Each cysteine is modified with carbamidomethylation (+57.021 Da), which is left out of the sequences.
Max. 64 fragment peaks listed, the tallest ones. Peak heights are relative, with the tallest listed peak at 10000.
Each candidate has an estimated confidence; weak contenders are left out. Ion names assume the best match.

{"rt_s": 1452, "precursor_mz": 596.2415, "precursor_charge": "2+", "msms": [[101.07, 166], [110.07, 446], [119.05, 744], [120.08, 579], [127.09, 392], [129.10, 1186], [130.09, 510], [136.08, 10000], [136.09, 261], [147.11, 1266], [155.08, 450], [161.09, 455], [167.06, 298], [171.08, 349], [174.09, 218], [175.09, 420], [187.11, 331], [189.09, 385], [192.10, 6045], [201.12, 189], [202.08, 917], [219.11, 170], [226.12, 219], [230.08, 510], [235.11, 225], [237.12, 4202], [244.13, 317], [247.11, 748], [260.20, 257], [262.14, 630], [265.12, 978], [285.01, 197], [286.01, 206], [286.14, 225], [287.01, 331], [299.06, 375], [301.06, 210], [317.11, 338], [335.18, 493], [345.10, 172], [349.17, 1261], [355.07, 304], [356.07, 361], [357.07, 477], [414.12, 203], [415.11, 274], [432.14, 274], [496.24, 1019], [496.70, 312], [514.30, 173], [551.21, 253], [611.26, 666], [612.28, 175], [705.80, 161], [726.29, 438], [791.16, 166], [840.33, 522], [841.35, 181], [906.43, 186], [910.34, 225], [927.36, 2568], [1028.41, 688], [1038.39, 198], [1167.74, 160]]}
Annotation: y1 +K at 147.11 | y2 +D at 262.14 | y3 +S at 349.17 | y4 +F at 496.24 | y5 +D at 611.26 | y6 +D at 726.29 | y7 +N at 840.33 | y8 +S at 927.36 | y9 +T at 1028.41 | b2 +YT at 265.12 | y1-H2O at 129.10 | y1-NH3 at 130.09 | y2-H2O at 244.13 | y8-NH3 at 910.34 | b2-H2O at 247.11 | a2 at 237.12 | int TS-CO at 161.09 | int TS-H2O at 171.08 | int TS at 189.09 | int FS at 235.11 | int SND at 317.11 | int NDD at 345.10 | int SNDD at 432.14 | immonium F at 120.08 | immonium Y at 136.08
First choice: YTSNDDFSDK
Certainty: 99%
Modifications: none
Molecular formula: C50H70N12O22
Calculated monoisotopic mass: 1190.4728 Da
Mass error: -3.6 ppm
Intensity explained: 63%
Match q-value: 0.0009
Order taken from the database: none

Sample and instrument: The digestion used trypsin. For these measurements the instrument was Q Exactive and fragmentation was done by HCD.